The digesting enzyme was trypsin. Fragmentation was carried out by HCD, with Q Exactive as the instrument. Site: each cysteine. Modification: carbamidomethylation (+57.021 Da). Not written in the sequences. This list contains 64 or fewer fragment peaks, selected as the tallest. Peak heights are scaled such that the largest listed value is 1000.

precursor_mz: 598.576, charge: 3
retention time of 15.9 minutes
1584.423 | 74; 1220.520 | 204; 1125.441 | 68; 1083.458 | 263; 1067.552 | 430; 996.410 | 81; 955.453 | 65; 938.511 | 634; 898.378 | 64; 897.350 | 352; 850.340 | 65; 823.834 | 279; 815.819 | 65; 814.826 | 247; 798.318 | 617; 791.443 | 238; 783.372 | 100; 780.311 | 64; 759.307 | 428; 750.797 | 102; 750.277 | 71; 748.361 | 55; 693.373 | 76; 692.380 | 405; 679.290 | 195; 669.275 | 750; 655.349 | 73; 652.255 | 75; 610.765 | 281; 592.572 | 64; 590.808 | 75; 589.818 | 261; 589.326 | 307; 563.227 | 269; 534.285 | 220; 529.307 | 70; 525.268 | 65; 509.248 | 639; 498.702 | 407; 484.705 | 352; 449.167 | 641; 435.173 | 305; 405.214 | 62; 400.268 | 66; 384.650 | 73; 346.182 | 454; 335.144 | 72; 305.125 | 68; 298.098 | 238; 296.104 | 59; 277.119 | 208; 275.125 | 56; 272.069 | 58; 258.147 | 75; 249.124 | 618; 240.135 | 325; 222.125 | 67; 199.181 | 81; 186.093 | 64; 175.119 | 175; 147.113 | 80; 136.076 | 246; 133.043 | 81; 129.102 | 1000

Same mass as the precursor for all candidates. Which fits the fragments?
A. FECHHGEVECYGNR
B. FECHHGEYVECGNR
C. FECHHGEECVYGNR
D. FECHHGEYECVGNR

A, peptide FECHHGEVECYGNR. Matched b and y ions: 19 for A, 11 for B, 12 for C and 11 for D.

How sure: firm, 99%
Fragment assignments:
133.043: imm C(cam)
136.076: imm Y
175.119: y1
249.124: a2
275.125: internal HH
277.119: b2
298.098: internal CH
335.144: y5++
346.182: y3
384.650: b6++
449.167: b7++
498.702: b8++
509.248: y4
563.227: b9++
592.572: precursor-H2O+++
610.765: y10++
652.255: y5-NH3
669.275: y5
679.290: y11++
750.277: b6-H2O
750.797: y12-NH3++
759.307: y12++
780.311: y6-H2O
798.318: y6
814.826: y13-H2O++
823.834: y13++
996.410: b8
1083.458: y9
1125.441: b9
1220.520: y10